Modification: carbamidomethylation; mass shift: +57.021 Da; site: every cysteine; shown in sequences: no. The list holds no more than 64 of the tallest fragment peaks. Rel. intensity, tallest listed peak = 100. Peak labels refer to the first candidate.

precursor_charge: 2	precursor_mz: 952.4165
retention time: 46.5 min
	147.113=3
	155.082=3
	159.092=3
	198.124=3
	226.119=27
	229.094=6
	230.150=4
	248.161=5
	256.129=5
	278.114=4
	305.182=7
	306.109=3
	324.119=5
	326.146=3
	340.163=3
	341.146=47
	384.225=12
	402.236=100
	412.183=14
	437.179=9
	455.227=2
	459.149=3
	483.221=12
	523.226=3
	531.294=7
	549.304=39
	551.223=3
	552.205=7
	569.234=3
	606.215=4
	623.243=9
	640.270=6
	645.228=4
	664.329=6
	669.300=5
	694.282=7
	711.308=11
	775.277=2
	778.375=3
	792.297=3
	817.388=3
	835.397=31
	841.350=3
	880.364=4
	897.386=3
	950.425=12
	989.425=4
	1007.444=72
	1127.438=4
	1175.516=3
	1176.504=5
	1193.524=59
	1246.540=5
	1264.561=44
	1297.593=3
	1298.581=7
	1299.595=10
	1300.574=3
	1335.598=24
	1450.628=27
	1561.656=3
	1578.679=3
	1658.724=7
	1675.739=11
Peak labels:
147.113,y1 +K
248.161,y2 +T
305.182,y3 +G
402.236,y4 +P
549.304,y5 +F
664.329,y6 +D
778.375,y7 +N
835.397,y8 +G
950.425,y9 +D
1007.444,y10 +G
1193.524,y11 +W
1264.561,y12 +A
1335.598,y13 +A
1450.628,y14 +D
1578.679,y15 +Q
1675.739,y16 +P
229.094,b3 +GGN
326.146,b4 +P
569.234,b6 +QD
640.270,b7 +A
711.308,b8 +A
897.386,b9 +W
230.150,y2-18
384.225,y4-18
531.294,y5-18
817.388,y8-18
989.425,y10-18
1175.516,y11-18
1176.504,y11-17
1246.540,y12-18
1561.656,y15-17
1658.724,y16-17
437.179,b5-17
551.223,b6-18
552.205,b6-17
623.243,b7-17
694.282,b8-17
880.364,b9-17
155.082,int(PG)
198.124,int(PQ-28)
226.119,int(PQ)
256.129,int(PGT)
340.163,int(NPQ)
341.146,int(PQD)
412.183,int(PQDA)
483.221,int(PQDAA)
669.300,int(PQDAAW)
159.092,immonium W
Proposed sequence: GGNPQDAAWGDGNDFPGTK
Posterior probability: 99%
Next best: n/a
Modified residues: none
Elemental formula: C81H114N24O30
Monoisotopic mass: 1902.8133 Da
Precursor mass error: +2.7 ppm
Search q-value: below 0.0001
From protein: Sulfatase-modifying factor enzyme-like domain-containing protein (TPHV1_80003, A0A0B7H1Y9)
Residues: 214-232
Order taken from the database: G1-N3

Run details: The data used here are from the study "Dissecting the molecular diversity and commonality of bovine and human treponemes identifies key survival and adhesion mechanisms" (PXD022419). The sample: organism: Treponema phagedenis; material: cell pellet. The peptides result from digestion with trypsin. MS/MS acquired on Q Exactive.